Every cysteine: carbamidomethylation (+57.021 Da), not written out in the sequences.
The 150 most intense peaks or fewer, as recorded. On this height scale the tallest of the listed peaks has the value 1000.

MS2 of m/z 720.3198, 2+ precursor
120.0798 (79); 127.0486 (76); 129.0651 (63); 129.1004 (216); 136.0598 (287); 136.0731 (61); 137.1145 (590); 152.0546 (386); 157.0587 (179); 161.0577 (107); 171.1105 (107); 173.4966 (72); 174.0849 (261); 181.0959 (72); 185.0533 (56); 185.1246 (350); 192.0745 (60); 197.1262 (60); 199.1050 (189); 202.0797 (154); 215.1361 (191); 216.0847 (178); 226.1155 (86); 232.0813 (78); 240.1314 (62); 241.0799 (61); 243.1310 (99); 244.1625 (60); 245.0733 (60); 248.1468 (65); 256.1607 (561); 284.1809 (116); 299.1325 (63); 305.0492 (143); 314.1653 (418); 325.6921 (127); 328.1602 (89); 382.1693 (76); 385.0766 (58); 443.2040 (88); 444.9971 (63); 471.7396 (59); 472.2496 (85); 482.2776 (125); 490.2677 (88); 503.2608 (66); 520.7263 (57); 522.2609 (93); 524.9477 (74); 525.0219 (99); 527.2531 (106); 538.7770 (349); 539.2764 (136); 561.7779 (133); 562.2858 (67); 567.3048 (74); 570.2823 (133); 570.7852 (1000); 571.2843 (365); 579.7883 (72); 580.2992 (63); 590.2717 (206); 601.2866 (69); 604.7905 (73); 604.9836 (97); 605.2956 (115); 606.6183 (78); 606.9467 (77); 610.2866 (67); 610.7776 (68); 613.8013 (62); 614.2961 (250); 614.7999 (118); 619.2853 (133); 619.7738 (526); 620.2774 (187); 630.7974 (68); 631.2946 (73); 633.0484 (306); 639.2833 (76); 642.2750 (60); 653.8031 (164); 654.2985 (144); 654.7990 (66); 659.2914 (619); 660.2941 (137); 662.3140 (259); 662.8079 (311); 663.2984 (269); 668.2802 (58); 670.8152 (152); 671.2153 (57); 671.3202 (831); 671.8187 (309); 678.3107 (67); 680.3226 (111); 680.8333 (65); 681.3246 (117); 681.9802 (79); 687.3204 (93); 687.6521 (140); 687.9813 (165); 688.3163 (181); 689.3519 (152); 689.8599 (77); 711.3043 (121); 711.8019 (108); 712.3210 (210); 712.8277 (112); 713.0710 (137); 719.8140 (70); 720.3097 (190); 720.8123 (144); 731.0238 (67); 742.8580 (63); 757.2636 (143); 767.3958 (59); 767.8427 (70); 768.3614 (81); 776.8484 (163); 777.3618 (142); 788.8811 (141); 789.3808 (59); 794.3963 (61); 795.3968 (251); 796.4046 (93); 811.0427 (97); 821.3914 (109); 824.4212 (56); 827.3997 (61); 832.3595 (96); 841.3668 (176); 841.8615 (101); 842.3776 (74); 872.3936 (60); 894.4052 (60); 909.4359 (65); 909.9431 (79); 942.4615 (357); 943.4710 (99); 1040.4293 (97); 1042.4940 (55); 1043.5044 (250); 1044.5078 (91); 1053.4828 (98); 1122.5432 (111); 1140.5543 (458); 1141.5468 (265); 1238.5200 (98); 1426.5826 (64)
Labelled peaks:
120.0798  immonium F
171.1105  internal-PT-28
174.0849  a2
181.0959  internal-PT-18
185.0533  b2-17
185.1246  y1
199.1050  internal-PT
202.0797  b2
284.1809  internal-FK[Label:13C(6)15N(2)]
299.1325  b3
314.1653  y2
382.1693  b4-18
443.2040  y3
471.7396  y7-98^2+
482.2776  internal-PTFK[Label:13C(6)15N(2)]
520.7263  y7^2+
522.2609  y8-98^2+
570.7852  y9-98^2+
571.2843  y9-98^2+ isotope
590.2717  y4
610.7776  y9-18^2+
614.2961  y10-98^2+
614.7999  y10-98^2+ isotope
619.7738  y9^2+
620.2774  y9^2+ isotope
659.2914  y5-98
660.2941  y5-98 isotope
663.2984  y10^2+
671.3202  precursor-98^2+
671.8187  precursor-98^2+ isotope
711.3043  precursor-18^2+
711.8019  precursor-18^2+ isotope
720.3097  precursor^2+
720.8123  precursor^2+ isotope
757.2636  y5
795.3968  y6-98
796.4046  y6-98 isotope
942.4615  y7-98
943.4710  y7-98 isotope
1040.4293  y7
1043.5044  y8-98
1044.5078  y8-98 isotope
1140.5543  y9-98
1141.5468  y9-98 isotope
1238.5200  y9
Possible identities:
  NSPTFK[Label:13C(6)15N(2)]S[Phospho]FEER[Label:13C(6)15N(4)] [firm]
Chemical formula: C47[13C]12H89N10[15N]6O23P; Monoisotopic mass: 1438.6249 Da; Error: +0.1 ppm; Explained intensity: 45%; Bond coverage: 9 of 10; From protein: Tumor protein D53 (TPD52L1, Q16890); Observed mass: 1438.625 Da; Order not shown by the fragments: F5-K6

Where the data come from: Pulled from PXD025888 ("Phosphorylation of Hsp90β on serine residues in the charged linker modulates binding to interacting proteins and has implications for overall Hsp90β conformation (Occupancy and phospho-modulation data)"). Origin (species): Homo sapiens. The measurements were made on Orbitrap Fusion.